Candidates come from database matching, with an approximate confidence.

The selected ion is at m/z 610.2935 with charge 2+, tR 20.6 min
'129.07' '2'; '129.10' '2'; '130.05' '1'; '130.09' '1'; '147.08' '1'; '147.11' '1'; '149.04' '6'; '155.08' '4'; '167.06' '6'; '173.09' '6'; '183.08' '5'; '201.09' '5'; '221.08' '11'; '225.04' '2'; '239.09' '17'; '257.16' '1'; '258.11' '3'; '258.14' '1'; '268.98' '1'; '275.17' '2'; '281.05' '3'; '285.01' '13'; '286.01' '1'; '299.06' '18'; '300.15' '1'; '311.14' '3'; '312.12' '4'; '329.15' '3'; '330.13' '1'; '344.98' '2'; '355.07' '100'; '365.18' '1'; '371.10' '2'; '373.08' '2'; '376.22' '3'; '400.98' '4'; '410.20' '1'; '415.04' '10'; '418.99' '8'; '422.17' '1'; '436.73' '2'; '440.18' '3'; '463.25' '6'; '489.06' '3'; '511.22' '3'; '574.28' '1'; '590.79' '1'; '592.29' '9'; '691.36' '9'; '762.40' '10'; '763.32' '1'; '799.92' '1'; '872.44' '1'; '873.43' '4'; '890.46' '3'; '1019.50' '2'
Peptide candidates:
#1 EAEQAVESTQK (99%)
Elemental formula: C49H82N14O22 | Precursor mass error: -0.3 ppm | Share of listed intensity explained: 29% | Cleavages seen: 9 of 10 | Taxon: Entamoeba histolytica | Order not fixed by the main ion series: E1-A2
Fragment matches: {"129.10": "y1-H2O", "130.09": "y1-NH3", "147.11": "y1", "173.09": "a2", "183.08": "b2-H2O", "201.09": "b2", "257.16": "y2-H2O", "258.14": "y2-NH3", "275.17": "y2", "300.15": "AVE internal", "311.14": "AEQ-H2O internal", "312.12": "b3-H2O", "329.15": "AEQ internal", "330.13": "b3", "376.22": "y3", "436.73": "y8-H2O 2+", "440.18": "b4-H2O", "463.25": "y4", "511.22": "b5-H2O", "574.28": "y5-H2O", "592.29": "y5", "691.36": "y6", "762.40": "y7", "872.44": "y8-H2O", "873.43": "y8-NH3", "890.46": "y8", "1019.50": "y9"}

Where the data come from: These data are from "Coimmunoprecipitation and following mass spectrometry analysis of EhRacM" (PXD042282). Sample from Entamoeba histolytica HM-1:IMSS. Sample conditions: strain: HM-1:IMSS; material: trophozoites; genotype: HA-EhRacM overexpression; treatment: DSP crosslinking; medium: BIS medium; extract: anti-HA co-immunoprecipitation eluate. The protein sample was treated with trypsin for digestion. The experiment used Orbitrap Fusion Lumos as its mass spectrometer.